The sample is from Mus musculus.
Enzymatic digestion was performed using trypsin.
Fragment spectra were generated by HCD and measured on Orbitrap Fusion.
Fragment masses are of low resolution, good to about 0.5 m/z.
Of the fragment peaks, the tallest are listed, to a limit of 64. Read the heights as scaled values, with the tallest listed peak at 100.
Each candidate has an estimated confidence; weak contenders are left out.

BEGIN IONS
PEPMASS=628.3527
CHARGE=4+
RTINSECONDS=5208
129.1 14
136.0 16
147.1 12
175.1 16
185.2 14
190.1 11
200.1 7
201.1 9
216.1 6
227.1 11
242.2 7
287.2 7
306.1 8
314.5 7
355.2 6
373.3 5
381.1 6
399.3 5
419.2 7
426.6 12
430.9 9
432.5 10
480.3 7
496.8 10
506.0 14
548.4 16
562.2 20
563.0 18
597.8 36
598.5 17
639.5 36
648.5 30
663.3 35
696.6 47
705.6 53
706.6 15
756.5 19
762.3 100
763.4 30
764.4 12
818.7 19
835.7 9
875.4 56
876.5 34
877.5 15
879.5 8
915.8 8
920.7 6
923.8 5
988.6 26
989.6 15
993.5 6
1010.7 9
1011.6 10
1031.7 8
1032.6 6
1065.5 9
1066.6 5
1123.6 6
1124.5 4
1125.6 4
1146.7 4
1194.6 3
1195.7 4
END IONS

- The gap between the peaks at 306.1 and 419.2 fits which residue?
  The observed gap, 113.1, agrees with the residue mass of leucine or isoleucine (L/I), 113.1.

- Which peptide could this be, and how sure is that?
  KQLLHSCTVIATNILLVDEIMR
Est. probability: 99%

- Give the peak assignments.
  {"129.1": "b2^2", "175.1": "y1", "242.2": "b4^2", "306.1": "y2", "419.2": "y3", "506.0": "b9^2", "548.4": "y4", "562.2": "b10^2", "597.8": "b11^2", "639.5": "b12-18^2", "648.5": "b12^2", "663.3": "y5", "696.6": "b13-18^2", "705.6": "b13^2", "762.3": "y6 or b14^2", "818.7": "b15^2", "875.4": "y7", "876.5": "y7 isotope", "915.8": "b17-18^2", "988.6": "y8", "989.6": "y8 isotope", "993.5": "b9-17", "1010.7": "b9", "1123.6": "b10", "1124.5": "b10 isotope", "1194.6": "b11"}

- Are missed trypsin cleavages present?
  It contains 1, located after K1.

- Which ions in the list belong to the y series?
  y1, y2, y3, y4, y5, y7 and y8.

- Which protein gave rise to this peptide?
  T-complex protein 1 subunit zeta (Cct6a, P80317), residues 502 to 523.